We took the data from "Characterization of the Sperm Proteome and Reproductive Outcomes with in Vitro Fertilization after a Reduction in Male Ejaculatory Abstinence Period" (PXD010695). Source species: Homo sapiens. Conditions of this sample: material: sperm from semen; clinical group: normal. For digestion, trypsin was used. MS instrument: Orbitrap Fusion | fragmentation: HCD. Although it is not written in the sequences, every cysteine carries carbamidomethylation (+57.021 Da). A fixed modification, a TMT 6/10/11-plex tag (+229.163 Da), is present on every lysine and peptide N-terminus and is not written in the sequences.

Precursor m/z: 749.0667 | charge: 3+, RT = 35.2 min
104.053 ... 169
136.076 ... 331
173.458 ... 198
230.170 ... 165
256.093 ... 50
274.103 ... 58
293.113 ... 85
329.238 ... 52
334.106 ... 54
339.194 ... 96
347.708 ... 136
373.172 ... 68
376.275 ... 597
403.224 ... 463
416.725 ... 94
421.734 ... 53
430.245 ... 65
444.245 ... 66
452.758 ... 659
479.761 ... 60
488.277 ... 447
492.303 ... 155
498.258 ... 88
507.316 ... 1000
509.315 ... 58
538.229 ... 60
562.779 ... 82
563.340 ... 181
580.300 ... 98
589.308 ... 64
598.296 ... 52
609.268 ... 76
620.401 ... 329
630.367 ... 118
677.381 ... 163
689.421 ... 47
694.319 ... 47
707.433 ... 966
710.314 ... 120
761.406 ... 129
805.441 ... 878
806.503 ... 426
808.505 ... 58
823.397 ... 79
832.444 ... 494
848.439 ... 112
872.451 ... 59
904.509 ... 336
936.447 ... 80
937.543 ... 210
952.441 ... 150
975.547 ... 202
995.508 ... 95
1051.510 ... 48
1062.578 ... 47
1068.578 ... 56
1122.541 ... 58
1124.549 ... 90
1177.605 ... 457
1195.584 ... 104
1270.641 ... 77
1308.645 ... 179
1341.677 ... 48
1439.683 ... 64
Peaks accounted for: y1 = 376.275 | y2 = 507.316 | y3 = 620.401 | y4 = 707.433 | y5 = 806.503 | y6 = 937.543 | y7 = 1068.578 | y9 = 1270.641 | y10 = 1341.677 | b1 = 329.238 | b2 = 492.303 | b3 = 563.340 | b4 = 677.381 | b5 = 805.441 | b6 = 904.509 | b7 = 975.547 | b8 = 1062.578 | b9 = 1177.605 | b10 = 1308.645 | b11 = 1439.683 | y4-H2O = 689.421 | int. ASD-H2O = 256.093 | int. ASD = 274.103 | int. SDM = 334.106 | int. VASD = 373.172 | imm M = 104.053 | imm Y = 136.076 | tag ion = 230.170
First choice: VYANQVASDMMVSLMK, probability 99%
Modified residues: only the fixed ones
Chemical formula: C92[13C]8H167N21[15N]2O28S3
Calculated mass: 2244.1722 Da
Intensity explained: 60%
Cleavages seen: 15 of 15
Source protein: A-kinase anchor protein 4 (AKAP4, Q5JQC9)
Residues: 335-350
Protein's organism: Homo sapiens
Cleavage: one end was not made by the enzyme
Residues the ladder does not order: none